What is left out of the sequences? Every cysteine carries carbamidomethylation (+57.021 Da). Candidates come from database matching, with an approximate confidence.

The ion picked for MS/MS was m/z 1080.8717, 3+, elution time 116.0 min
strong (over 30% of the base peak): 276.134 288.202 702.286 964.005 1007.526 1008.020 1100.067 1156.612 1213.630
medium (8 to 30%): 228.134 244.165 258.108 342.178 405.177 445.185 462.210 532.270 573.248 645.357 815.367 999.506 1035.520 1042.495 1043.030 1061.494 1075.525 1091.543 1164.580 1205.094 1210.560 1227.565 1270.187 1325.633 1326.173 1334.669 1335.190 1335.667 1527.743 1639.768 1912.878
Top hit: (pyro)-QWFQELNLNASPYGTIHSAIALRDEDLR (confidence 0.90)
Modifications: cyclisation to pyroglutamate on the N-terminus
Formula: C145H218N40O45
Monoisotopic mass: 3239.6000 Da
Share of listed intensity explained: 85%
Bond coverage: 11 of 27
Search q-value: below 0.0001
From protein: Hydrolase (BATR1942_03085, A0ABN3Z6U3)
Position in protein: 175-202
Species: Bacillus atrophaeus
Precursor neutral mass: 3239.593 Da
Residues the ladder does not order: Q1-F3, P12-D24, E25-D26, L27-R28
Peak assignments: 288.20 = y_2; 532.27 = y_4; 964.01 = y_17++; 1007.53 = y_18++; 1043.03 = y_19++; 1100.07 = y_20++; 1156.61 = y_21++; 1213.63 = y_22++; 1270.19 = y_23++; 1334.67 = y_24++; 445.19 = b_3; 573.25 = b_4; 702.29 = b_5; 815.37 = b_6; 1042.50 = b_8; 1227.57 = b_10; 1091.54 = y_20-NH3++; 1205.09 = y_22-NH3++; 1326.17 = y_24-NH3++; 1210.56 = b_10-NH3; 228.13 = int(LN); 258.11 = int(QE); 276.13 = int(FQ); 342.18 = int(NLN); 405.18 = int(FQE); 462.21 = int(WFQ); 1008.02 = y_18++ iso1

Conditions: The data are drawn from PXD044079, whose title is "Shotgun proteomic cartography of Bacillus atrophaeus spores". The sample was prepared from Bacillus atrophaeus ATCC 9372. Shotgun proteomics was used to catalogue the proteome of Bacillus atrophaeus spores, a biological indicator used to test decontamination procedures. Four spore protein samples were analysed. Sample conditions: strain: ATCC 9372; material: spores; extract: SDS-PAGE single band, trypsin digest. Enzyme: trypsin. The mass spectrometer used for acquisition was Q Exactive HF.